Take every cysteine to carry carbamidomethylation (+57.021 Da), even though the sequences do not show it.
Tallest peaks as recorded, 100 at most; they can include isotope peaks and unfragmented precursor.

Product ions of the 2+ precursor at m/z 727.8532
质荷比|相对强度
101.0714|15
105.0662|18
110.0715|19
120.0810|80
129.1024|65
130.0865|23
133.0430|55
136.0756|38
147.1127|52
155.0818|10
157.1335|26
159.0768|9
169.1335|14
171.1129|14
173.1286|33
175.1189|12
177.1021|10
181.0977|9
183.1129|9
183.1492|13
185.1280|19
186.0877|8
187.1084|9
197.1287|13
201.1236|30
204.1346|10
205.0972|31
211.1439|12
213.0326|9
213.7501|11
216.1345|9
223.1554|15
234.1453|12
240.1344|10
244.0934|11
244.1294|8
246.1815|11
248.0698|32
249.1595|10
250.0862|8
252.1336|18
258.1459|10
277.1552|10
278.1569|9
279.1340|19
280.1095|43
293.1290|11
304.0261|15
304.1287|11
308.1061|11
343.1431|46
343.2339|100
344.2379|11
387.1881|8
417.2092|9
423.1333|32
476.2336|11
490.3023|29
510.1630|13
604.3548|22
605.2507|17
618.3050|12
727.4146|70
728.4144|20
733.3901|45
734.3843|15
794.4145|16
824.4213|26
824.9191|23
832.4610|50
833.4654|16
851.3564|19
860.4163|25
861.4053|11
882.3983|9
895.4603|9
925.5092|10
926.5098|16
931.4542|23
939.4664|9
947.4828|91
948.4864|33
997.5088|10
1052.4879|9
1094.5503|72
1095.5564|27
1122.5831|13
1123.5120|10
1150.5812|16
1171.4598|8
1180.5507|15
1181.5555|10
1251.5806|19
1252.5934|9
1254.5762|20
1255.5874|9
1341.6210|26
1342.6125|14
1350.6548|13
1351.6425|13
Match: ISCFDVENFPVK (0.99)
Modifications: only the fixed ones
Molecular formula: C66H99N15O20S
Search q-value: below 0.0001
Ion assignments: 120.0810 -> Imm-F, 129.1024 -> y1-H2O+, 130.0865 -> y1-NH3+, 133.0430 -> Imm-C(cam), 147.1127 -> y1+, 169.1335 -> internal PV-CO, 173.1286 -> a2+, 183.1129 -> b2-H2O+, 197.1287 -> internal PV, 201.1236 -> b2+, 244.0934 -> internal EN, 246.1815 -> y2+, 248.0698 -> internal SC, 280.1095 -> internal CF-CO, 308.1061 -> internal CF, 343.1431 -> b3-H2O+, 343.2339 -> y3+, 344.2379 -> y3+ isotope, 423.1333 -> internal CFD, 490.3023 -> y4+, 510.1630 -> internal SCFD, 733.3901 -> y6+, 832.4610 -> y7+, 833.4654 -> y7+ isotope, 851.3564 -> b7+, 947.4828 -> y8+, 948.4864 -> y8+ isotope, 1094.5503 -> y9+, 1095.5564 -> y9+ isotope, 1254.5762 -> y10+, 1255.5874 -> y10+ isotope, 1341.6210 -> y11+

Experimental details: Organism of origin: Helicobacter cinaedi CCUG 18818 = ATCC BAA-847. The protease here was trypsin. Tandem mass spectra were obtained on Q Exactive HF.